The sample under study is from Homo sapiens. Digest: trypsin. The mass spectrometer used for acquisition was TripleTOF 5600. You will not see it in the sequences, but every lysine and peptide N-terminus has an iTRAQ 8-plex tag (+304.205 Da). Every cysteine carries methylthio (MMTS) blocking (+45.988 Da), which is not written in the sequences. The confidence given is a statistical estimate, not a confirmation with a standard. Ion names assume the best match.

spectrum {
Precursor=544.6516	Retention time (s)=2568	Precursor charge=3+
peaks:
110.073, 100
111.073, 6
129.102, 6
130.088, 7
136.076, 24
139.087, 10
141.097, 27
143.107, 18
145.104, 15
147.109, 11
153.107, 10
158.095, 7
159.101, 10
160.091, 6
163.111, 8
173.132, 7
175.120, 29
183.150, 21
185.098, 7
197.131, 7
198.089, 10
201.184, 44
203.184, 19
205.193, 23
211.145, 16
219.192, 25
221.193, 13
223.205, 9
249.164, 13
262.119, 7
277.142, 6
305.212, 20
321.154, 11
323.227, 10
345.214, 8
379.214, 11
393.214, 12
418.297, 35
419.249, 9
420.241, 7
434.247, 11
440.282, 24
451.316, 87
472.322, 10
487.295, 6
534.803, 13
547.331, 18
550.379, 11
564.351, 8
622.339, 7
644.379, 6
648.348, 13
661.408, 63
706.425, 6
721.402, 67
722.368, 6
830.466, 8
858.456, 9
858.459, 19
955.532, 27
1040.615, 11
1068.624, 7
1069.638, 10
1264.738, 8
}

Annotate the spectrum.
{"175.120": "y1 +R", "564.351": "y4 +ILY", "661.408": "y5 +P", "418.297": "b1 +L", "721.402": "b4 +STD", "858.459": "b5 +H", "534.803": "b7++ +IP", "158.095": "y1-NH3", "321.154": "y2-NH3", "434.247": "y3-NH3", "547.331": "y4-NH3", "644.379": "y5-NH3", "830.466": "a5", "487.295": "internal PILY", "110.073": "immonium H", "136.076": "immonium Y", "305.212": "tag ion"}

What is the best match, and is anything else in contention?
LSTDHIPILYR
P(correct): 99%
Runners-up: -

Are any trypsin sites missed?
Missed sites: 0.

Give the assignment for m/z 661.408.
m/z 661.408 is identified as y5, representing the last 5 residues (PILYR), charge 1+.

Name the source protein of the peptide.
Glutamine--fructose-6-phosphate aminotransferase [isomerizing] 1 (GFPT1, Q06210), residues 217 to 227.

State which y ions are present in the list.
y1, y4 and y5.